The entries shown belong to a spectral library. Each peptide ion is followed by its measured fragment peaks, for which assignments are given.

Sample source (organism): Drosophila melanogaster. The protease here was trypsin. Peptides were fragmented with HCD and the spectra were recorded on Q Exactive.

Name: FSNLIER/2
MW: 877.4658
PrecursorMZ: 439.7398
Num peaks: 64
101.071 3
102.055 2 Imm-E
103.054 3
110.071 11
120.081 100 Imm-F
129.102 8
130.086 2
136.075 16
143.117 2
147.113 4
155.118 2
156.077 3
157.133 3
158.092 3 y1-NH3+
162.091 8
167.081 3
173.128 2
175.119 23 y1+
177.102 21
187.143 5
195.076 3
199.180 2
200.139 4
201.123 2
202.082 3 int. SN
205.097 4
207.112 15 a2+
219.115 3
233.164 3
235.107 4 b2+
235.143 4
249.158 2
251.151 3
262.151 2
266.161 6
269.124 2
277.155 2
284.171 12
287.134 3 y2-NH3+
288.202 3
304.160 5 y2+
315.167 3 int. SNL
397.255 3
398.251 4
401.286 3
414.213 3
417.246 9 y3+
474.267 2
488.316 4
530.330 9 y4+
560.318 5
587.348 2
599.349 2
601.400 4
616.378 5
627.344 5 y5-NH3+
644.372 17 y5+
673.403 4
696.368 2
713.391 2 y6-H2O+
714.378 5 y6-NH3+
731.403 23 y6+
742.371 2
779.442 3
Confidence: 99%

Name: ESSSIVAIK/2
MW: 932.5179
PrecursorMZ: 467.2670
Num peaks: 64
100.076 7
101.071 12
102.055 29 a1+
104.053 8
110.072 42
112.087 9
115.087 7
120.081 34
126.055 18
129.066 15
129.102 100 y1-H2O+
130.086 43 y1-NH3+
130.097 10
136.076 32
141.102 7
143.118 30
147.076 12
147.113 79 y1+
155.118 8
157.061 8
157.097 9
157.133 12
158.092 9
169.097 11
169.134 11
171.076 19
171.113 27
173.129 39
175.119 43
181.061 10
183.113 12
183.149 7
189.087 13 a2+
197.129 10
199.071 16 b2-H2O+
201.123 32
207.113 14
217.082 9 b2+
226.119 6
226.155 8
244.166 11
245.076 8
260.197 26 y2+
270.144 7
284.197 10 int. IVA
331.234 38 y3+
337.114 12
339.203 8
341.219 18
355.123 12
363.139 7
371.230 9 int. SIVA
381.151 13
430.303 40 y4+
472.289 16
478.204 9
517.256 8
543.388 17 y5+
614.311 15
615.311 21
630.422 17 y6+
717.451 11 y7+
724.403 10
733.436 10
Confidence: 99%

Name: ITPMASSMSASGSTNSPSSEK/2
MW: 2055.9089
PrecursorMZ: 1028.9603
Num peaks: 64
101.071 9
104.053 12 Imm-M
115.087 9
129.102 16 y1-H2O+
130.087 10 y1-NH3+
147.113 18 y1+
153.102 33
175.118 8
187.144 18 a2+
201.106 64 int. PM-CO
215.139 13 b2+
226.118 8
229.100 77 int. PM
258.144 8 y2-H2O+
276.154 9 y2+
294.181 14 b3-H2O+
300.137 92 int. PMA
325.187 9
363.187 18 y3+
369.159 23
387.169 33 int. PMAS
396.223 6
401.186 14 int. TPMA
439.219 7
450.216 8 y4+
456.190 14
474.200 13 int. PMASS
496.258 9 b5-H2O+
514.269 7 b5+
529.253 16
547.272 100 y5+
587.232 10
605.244 7 int. PMASSM
616.290 9 y6-H2O+
634.304 34 y6+
674.260 8
692.274 8
747.344 37
749.342 9
786.294 8
840.430 9
845.390 9
849.395 25 y8+
869.407 61
889.410 7
904.379 7
912.891 10 y19-H2O++
913.385 13 y19-NH3++
921.897 30 y19++
936.432 15 y9+
949.422 20
977.529 9
993.448 45 y10+
1041.539 21
1080.478 66 y11+
1151.519 42 y12+
1220.530 8 y13-H2O+
1221.509 8
1238.546 75 y13+
1369.585 28 y14+
1456.620 22 y15+
1543.654 37 y16+
1614.689 23 y17+
1842.730 7
Confidence: 99%

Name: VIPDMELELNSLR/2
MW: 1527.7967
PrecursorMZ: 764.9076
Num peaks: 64
101.071 6
102.055 6 Imm-E
104.053 8 Imm-M
110.071 10
120.081 18
129.102 19
130.086 8
136.075 31
141.102 4
147.112 9
158.092 4 y1-NH3+
159.091 11
169.133 4
173.128 4 int. SL-CO
175.119 24 y1+
183.149 5
185.092 34 int. PD-CO
185.164 78 a2+
187.144 4
197.128 4
199.180 7
201.122 8 int. SL
213.086 100 int. PD
213.159 19 b2+
215.138 5 int. EL-CO
219.080 4 int. DM-CO
227.175 5
228.133 4 int. LN
229.117 4
233.094 5 int. ME-CO
243.133 7 int. EL
244.165 4
247.074 4 int. DM
261.089 11 int. ME
288.202 6 y2+
316.131 4
344.126 28 int. PDM
374.172 5 int. MEL
375.234 10 y3+
376.117 6 int. DME
427.163 6
430.229 6
445.171 11
455.159 6
472.252 4 y4-NH3+
473.169 32 int. PDME
489.276 21 y4+
558.258 9
586.252 9 int. PDMEL
602.361 40 y5+
613.329 12
658.826 21 y11++
715.284 6
731.403 56 y6+
844.486 62 y7+
913.390 5
927.446 4 b8+
945.450 5
955.530 5
973.529 38 y8+
1104.568 49 y9+
1202.576 4 y10-NH3+
1219.595 38 y10+
1316.647 52 y11+
Confidence: 99%

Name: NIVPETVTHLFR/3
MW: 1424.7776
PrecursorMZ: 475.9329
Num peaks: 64
101.071 4
102.055 7 Imm-E
104.053 4
110.072 46 Imm-H
120.081 63 Imm-F
129.102 25
130.086 8
133.086 7
136.076 14
141.102 10
143.118 6
147.113 8
155.118 18
158.092 6 y1-NH3+
159.091 4
167.055 4
169.133 8 int. VP-CO
173.128 14 int. TV-CO
175.119 28 y1+
183.113 16 int. TV-H2O
185.165 4
197.128 5 int. VP
199.107 34 int. PE-CO
200.139 100 a2+
201.123 11 int. TV
207.112 15
217.135 6
225.042 5
227.102 32 int. PE
228.134 33 b2+
239.093 8
251.150 5 int. HL
274.186 8
284.124 5
295.100 5
299.062 5
304.161 5
310.139 7 int. PET-H2O
322.186 9 y2+
327.203 6 b3+
328.151 13 int. PET
337.191 5 y5++
367.536 5
387.271 5
435.272 8 y3+
437.252 5 y7++
492.767 5 y8-H2O++
501.770 5 y8++
532.290 5
539.749 10
540.758 14
541.291 6 y9-H2O++
541.794 6 y9-H2O++ isotope
550.299 27 y9++
572.330 15 y4+
673.377 34 y5+
772.444 15 y6+
852.402 5
854.412 8
873.492 38 y7+
981.432 4
984.504 5
1002.535 19 y8+
1099.607 5
Confidence: 99%